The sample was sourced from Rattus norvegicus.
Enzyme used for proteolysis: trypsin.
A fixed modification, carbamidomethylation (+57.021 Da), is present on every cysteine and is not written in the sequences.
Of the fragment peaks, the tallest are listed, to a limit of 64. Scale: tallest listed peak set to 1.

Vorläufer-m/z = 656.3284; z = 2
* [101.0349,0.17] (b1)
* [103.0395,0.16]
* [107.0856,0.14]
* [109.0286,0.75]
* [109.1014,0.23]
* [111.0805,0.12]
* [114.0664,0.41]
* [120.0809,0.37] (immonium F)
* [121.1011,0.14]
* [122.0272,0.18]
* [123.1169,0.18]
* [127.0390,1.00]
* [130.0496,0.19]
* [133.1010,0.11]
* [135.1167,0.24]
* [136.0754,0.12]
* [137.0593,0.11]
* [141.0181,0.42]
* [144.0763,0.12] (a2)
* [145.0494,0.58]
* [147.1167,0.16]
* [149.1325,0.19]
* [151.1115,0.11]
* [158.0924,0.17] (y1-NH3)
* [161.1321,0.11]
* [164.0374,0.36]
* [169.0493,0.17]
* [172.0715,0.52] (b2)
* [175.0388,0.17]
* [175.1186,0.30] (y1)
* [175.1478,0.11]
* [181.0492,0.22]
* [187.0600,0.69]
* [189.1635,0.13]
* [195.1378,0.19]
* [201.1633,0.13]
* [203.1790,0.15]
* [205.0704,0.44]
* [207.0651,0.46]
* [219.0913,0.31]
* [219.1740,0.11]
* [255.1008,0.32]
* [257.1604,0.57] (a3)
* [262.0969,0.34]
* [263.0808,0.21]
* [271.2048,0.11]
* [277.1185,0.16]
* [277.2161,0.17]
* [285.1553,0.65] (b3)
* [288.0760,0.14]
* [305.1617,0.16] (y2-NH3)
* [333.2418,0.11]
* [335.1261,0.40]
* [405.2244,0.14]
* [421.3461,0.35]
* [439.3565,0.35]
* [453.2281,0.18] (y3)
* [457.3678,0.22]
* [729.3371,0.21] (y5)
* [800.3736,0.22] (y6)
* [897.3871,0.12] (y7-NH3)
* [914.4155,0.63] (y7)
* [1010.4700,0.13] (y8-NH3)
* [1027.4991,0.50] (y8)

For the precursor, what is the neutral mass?
Evaluating 2 × (m/z − 1.00728) gives 1310.642 Da.

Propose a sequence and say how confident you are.
(+43.01)-GAILNAFEMFR (confidence 85%)

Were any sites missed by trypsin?
Zero.